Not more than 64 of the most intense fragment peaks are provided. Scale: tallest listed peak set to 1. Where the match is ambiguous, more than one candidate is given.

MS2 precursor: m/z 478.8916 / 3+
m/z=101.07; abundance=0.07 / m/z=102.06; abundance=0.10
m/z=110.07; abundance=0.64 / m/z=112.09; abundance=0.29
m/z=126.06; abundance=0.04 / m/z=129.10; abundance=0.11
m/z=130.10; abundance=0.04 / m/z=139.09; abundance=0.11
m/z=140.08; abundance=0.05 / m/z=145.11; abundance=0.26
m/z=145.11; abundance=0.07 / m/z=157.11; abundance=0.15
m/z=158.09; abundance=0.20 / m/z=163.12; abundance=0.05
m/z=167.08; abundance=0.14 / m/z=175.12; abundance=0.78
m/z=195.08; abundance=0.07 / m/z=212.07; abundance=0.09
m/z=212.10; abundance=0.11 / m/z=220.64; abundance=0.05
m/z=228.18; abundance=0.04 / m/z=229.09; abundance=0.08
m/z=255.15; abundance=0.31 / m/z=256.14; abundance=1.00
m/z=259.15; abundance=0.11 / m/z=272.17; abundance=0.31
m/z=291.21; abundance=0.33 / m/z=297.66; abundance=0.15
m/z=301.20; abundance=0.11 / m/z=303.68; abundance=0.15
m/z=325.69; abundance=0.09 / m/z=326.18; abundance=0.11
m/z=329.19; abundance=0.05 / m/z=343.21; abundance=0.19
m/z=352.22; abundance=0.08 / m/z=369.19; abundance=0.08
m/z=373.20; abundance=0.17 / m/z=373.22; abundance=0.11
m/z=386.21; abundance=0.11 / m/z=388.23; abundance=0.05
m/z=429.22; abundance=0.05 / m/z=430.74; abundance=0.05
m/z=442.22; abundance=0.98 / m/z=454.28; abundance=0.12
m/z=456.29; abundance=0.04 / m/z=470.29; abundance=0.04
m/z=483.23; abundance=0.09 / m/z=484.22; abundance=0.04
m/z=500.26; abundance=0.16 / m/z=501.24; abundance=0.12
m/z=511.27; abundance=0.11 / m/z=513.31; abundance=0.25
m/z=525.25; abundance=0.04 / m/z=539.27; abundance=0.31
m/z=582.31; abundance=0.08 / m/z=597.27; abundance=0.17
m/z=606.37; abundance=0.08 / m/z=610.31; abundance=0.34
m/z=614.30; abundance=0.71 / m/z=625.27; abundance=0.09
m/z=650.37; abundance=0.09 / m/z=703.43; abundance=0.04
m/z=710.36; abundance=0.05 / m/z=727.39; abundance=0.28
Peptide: (+144.10)-NGGS(+79.97)PALNNNPR [very strong]
Modified residues: an iTRAQ 4-plex tag on the N-terminus and phosphorylation on S4
Formula: C52[13C]3H92N20[15N]O22P
Theoretical neutral mass: 1433.6534 Da
Mass error: -0.3 ppm
Explained intensity: 53%
Bonds covered: 8 of 11
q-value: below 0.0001
From protein: Phospholipid phosphatase 3 (Plpp3, Q99JY8)
Location: 16-27
Labelled peaks:
- immonium R-NH3, 112.09
- cleaved tag, 145.11
- y1-H2O, 157.11
- y1-NH3, 158.09
- y1, 175.12
- int(NP), 212.10
- int(NN), 229.09
- y2-NH3, 255.15
- b1, 259.15
- y2, 272.17
- y3-NH3, 369.19
- b3, 373.20
- y3, 386.21
- b4-H3PO4, 442.22
- y4-NH3, 483.23
- y4, 500.26
- b5-H3PO4, 539.27
- y5-NH3, 597.27
- b6-H3PO4, 610.31
- y5, 614.30
- y6-NH3, 710.36
- y6, 727.39

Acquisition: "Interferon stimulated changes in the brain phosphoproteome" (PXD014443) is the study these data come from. Species sampled: Mus musculus. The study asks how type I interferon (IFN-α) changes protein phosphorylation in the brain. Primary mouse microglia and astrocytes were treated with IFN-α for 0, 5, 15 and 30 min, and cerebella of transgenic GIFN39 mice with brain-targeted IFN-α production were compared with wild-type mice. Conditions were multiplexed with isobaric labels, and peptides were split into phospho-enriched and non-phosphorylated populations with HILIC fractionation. Experimental condition: material: primary astrocytes; extract: singly phosphorylated peptides; fraction: 2. Proteolysis: trypsin. The spectra were recorded on Q Exactive.